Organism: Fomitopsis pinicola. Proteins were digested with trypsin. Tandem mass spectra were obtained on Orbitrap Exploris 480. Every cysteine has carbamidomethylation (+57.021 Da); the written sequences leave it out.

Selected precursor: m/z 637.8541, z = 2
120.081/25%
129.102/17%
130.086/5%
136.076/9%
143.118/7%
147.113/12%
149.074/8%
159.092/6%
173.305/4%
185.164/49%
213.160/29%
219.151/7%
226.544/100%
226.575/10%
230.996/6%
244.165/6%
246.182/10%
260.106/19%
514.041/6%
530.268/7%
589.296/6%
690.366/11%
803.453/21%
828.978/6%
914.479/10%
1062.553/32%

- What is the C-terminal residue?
  Lysine, K.

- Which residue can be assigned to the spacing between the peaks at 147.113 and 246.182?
  The gap comes to 99.069. The residue that fits is valine (V), residue mass 99.068.

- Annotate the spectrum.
  129.102: y1-H2O
130.086: y1-NH3
147.113: y1
185.164: a2
213.160: b2
246.182: y2
260.106: int. MQ
690.366: y6
803.453: y7
914.479: y8-NH3
1062.553: y9

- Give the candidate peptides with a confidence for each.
  IVMQLTDLDVK (0.99)

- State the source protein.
  Mitochondrial import receptor subunit TOM20 (FOMPIDRAFT_1022232, S8EH97, Fomitopsis schrenkii), residues 145 to 155.

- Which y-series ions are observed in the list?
  y1, y2, y6, y7 and y9.

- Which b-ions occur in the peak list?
  b2.